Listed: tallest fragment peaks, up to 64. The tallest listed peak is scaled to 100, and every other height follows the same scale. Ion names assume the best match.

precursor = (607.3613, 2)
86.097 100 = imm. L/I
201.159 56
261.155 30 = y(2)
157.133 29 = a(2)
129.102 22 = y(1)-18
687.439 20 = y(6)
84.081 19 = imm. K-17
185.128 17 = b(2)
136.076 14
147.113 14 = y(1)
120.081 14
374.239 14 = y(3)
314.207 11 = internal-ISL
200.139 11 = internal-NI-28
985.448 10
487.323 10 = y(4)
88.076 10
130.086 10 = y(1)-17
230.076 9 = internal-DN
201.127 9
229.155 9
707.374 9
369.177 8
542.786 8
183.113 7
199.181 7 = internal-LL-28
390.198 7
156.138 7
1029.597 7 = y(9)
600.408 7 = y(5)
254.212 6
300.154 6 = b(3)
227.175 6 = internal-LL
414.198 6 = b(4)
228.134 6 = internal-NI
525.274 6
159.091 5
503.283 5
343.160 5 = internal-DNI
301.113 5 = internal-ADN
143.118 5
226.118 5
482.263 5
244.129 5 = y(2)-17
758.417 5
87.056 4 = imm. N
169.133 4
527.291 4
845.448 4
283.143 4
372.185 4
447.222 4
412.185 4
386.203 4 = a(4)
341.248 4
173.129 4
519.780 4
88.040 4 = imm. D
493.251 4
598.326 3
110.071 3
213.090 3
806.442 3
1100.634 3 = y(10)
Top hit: LADNISLLLNK
P(correct): 0.99
Chemical formula: C54H96N14O17 | Intensity explained: 59% | Backbone bonds with an ion: 10 of 10 | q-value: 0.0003 | Protein match: Surface protein P113 (P113, Q8ILP3) | Position in protein: 357-367 | Stretches of unproven order: none

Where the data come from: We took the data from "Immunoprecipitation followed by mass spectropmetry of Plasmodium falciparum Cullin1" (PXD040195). The sample was sourced from Plasmodium falciparum 3D7. Conditions of this sample: material: parasite lysate (asexual erythrocytic stages); genotype: GFP-expressing control; treatment: GFP-Trap immunoprecipitation; time: asynchronous culture; medium: RPMI 1640-albumax with human erythrocytes; extract: GFP-Trap eluate, in-gel tryptic digest. The protease here was trypsin. Acquisition: HCD on Q Exactive HF.